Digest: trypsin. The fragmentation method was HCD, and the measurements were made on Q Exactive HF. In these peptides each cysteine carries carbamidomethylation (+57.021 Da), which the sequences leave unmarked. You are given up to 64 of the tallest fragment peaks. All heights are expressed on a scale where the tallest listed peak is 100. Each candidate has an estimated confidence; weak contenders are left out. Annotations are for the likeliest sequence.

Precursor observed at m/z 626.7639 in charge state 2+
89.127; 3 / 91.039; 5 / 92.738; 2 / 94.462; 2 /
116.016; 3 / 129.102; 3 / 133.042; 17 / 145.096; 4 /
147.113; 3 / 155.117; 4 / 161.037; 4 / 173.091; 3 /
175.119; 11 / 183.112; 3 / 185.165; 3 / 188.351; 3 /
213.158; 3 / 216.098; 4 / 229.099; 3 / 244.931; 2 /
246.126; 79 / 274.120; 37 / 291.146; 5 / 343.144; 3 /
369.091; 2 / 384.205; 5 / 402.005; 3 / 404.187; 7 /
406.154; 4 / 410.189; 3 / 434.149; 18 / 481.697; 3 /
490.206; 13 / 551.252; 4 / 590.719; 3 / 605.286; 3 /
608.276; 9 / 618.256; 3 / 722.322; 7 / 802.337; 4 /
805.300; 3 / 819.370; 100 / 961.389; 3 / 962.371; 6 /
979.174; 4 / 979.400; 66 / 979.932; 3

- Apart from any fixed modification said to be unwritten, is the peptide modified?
  No modification to report.

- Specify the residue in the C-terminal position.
  R (arginine).

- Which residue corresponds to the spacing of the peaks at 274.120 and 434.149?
  Gap of 160.029 observed, consistent with residue mass 160.031 for cysteine (C) with carbamidomethylation.

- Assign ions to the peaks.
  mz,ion
175.119,y1
404.187,y4
551.252,y5
608.276,y6
722.322,y7
819.370,y8
410.189,y8(2+)
979.400,y9
490.206,y9(2+)
274.120,b2
434.149,b3
802.337,y8-17
961.389,y9-18
962.371,y9-17
133.042,a1
246.126,a2
406.154,a3

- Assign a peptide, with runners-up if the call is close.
  CICPNGFGGDR, probability 99%

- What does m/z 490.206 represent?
  Ion y9(2+) is the peak at m/z 490.206: the last 9 residues (CPNGFGGDR), charge 2+.